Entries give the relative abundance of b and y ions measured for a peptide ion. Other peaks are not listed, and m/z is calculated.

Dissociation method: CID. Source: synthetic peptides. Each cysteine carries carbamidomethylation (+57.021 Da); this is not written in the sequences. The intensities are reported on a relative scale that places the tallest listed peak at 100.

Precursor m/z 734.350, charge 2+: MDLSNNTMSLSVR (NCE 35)
	247.075: 12 b2
	274.187: 10 y2
	360.159: 20 b3
	361.219: 66 y3
	397.215: 1 y7 2+
	447.191: 11 b4
	454.237: 1 y8 2+
	474.303: 30 y4
	511.258: 2 y9 2+
	554.774: 6 y10 2+
	561.234: 100 b5
	561.336: 100 y5
	611.316: 56 y11 2+
	668.830: 10 y12 2+
	675.277: 13 b6
	692.376: 62 y6
	776.324: 14 b7
	793.424: 51 y7
	907.365: 58 b8
	907.467: 58 y8
	994.397: 7 b9
	1021.510: 51 y9
	1107.481: 16 b10
	1108.542: 79 y10
	1194.513: 4 b11
	1221.626: 9 y11
	1293.581: 4 b12
	1336.653: 3 y12

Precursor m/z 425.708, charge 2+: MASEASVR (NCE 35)
	175.119: 23 y1
	203.085: 30 b2
	216.632: 1 y4 2+
	274.187: 2 y2
	290.117: 5 b3
	324.669: 6 y6 2+
	360.188: 1 y7 2+
	361.219: 12 y3
	419.159: 1 b4
	432.257: 21 y4
	490.197: 4 b5
	561.299: 11 y5
	577.229: 1 b6
	648.331: 100 y6
	676.297: 1 b7
	719.368: 25 y7

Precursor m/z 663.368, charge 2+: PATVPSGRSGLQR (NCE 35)
	270.145: 68 b3
	303.178: 6 y2
	358.712: 1 y6 2+
	369.213: 23 b4
	383.714: 2 b8 2+
	387.222: 6 y7 2+
	416.262: 4 y3
	427.230: 2 b9 2+
	466.266: 3 b5
	473.283: 20 y4
	479.265: 84 y9 2+
	512.283: 1 b11 2+
	528.799: 34 y10 2+
	553.298: 3 b6
	560.315: 46 y5
	576.312: 14 b12 2+
	579.323: 46 y11 2+
	610.320: 8 b7
	614.841: 40 y12 2+
	716.416: 2 y6
	766.421: 23 b8
	773.438: 7 y7
	853.453: 11 b9
	860.470: 8 y8
	910.474: 7 b10
	957.522: 99 y9
	1023.558: 13 b11
	1056.591: 4 y10
	1151.617: 100 b12
	1157.639: 4 y11
	1228.676: 2 y12

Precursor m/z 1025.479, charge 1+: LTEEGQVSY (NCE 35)
	344.182: 1 b3
	368.182: 5 y3
	473.224: 4 b4
	496.240: 3 y4
	530.246: 3 b5
	553.262: 5 y5
	658.304: 25 b6
	682.304: 10 y6
	757.373: 100 b7
	811.347: 11 y7
	844.405: 51 b8
	912.395: 1 y8

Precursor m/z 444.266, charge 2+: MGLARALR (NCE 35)
	175.119: 64 y1
	189.069: 22 b2
	258.174: 2 y4 2+
	288.203: 8 y2
	293.693: 7 y5 2+
	302.153: 21 b3
	350.235: 13 y6 2+
	359.240: 33 y3
	373.190: 4 b4
	378.746: 17 y7 2+
	515.341: 3 y4
	529.292: 16 b5
	586.378: 23 y5
	600.329: 15 b6
	699.462: 1 y6
	713.413: 100 b7
	756.484: 5 y7